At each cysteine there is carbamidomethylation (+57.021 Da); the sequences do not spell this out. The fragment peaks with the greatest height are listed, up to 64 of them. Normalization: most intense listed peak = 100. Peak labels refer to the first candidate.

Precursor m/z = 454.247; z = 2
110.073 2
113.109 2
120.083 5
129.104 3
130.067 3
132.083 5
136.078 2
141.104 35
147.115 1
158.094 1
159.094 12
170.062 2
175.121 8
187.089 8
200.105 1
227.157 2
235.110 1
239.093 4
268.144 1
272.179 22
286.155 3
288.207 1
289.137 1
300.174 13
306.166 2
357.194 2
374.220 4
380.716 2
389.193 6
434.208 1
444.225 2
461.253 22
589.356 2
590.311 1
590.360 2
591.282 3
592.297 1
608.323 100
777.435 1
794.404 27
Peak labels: 608.323: y(5), 794.404: y(6), 461.253: y(4), 272.179: a(2), 300.174: b(2), 159.094: imm. W, 175.121: y(1), 389.193: y(6)-NH3++, 120.083: imm. F, 374.220: y(3), 286.155: y(2)-NH3, 357.194: y(3)-NH3, 444.225: y(4)-NH3, 590.311: y(5)-H2O, 158.094: y(1)-NH3, 235.110: internal-FS, 200.105: internal-AQ, 434.208: internal-FSAQ
Top candidate: IWFSAQR
Posterior probability: 99%
Alternative assignments: none
PTMs: none
Calculated monoisotopic mass: 906.4712 Da
Matched intensity: 73%
Cleavages seen: 5 of 6
Precursor neutral mass: 906.479 Da
Residues whose order the peaks leave open: A5-Q6

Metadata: The sample originates from Homo sapiens. Proteins were proteolysed with trypsin. The data were collected using HCD fragmentation.